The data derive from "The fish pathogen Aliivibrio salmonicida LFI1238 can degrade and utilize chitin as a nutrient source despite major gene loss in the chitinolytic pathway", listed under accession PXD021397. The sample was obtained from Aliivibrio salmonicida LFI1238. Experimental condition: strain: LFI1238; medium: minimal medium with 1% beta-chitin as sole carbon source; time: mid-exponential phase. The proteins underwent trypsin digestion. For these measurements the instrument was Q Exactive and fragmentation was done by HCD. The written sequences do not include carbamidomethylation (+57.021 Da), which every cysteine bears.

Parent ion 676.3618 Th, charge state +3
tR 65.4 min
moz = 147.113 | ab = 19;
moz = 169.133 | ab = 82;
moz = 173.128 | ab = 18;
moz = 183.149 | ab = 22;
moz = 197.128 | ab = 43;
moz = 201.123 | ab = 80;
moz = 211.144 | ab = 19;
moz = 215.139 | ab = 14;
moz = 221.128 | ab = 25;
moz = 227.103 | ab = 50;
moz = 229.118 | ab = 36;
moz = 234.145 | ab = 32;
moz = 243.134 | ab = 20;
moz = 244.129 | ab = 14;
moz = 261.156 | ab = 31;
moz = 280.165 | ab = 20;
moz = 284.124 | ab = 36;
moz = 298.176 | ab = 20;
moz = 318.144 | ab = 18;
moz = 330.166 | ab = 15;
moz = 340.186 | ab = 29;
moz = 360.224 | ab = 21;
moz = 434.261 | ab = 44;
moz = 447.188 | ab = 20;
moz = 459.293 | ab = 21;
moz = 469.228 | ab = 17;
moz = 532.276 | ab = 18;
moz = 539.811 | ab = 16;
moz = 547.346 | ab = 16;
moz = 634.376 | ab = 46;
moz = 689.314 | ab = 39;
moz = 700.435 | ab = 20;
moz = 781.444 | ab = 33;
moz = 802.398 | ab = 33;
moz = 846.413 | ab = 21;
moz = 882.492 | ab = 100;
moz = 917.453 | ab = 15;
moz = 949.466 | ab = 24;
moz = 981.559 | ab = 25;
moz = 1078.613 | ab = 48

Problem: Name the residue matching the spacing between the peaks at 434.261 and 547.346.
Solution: The spacing comes out at 113.085. That corresponds to leucine or isoleucine (L/I), residue mass 113.084.

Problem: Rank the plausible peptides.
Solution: YGPEIEIFPVTFSISLSK (confidence 0.99)

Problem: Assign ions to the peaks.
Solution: 147.113 is y1 | 169.133 is int(PV-CO) | 173.128 is int(VT-CO) | 197.128 is int(PV) | 201.123 is int(VT) | 215.139 is int(EI-CO) | 227.103 is int(PE) | 234.145 is y2 | 243.134 is int(EI) | 280.165 is int(PVT-H2O) | 284.124 is int(GPE) | 298.176 is int(PVT) | 318.144 is b3 | 340.186 is int(PEI) | 434.261 is y4 | 447.188 is b4 | 469.228 is int(PEIE) | 532.276 is int(PVTFS) | 539.811 is y10(2+) | 547.346 is y5 | 634.376 is y6 | 689.314 is b6 | 781.444 is y7 | 802.398 is b7 | 882.492 is y8 | 949.466 is b8 | 981.559 is y9 | 1078.613 is y10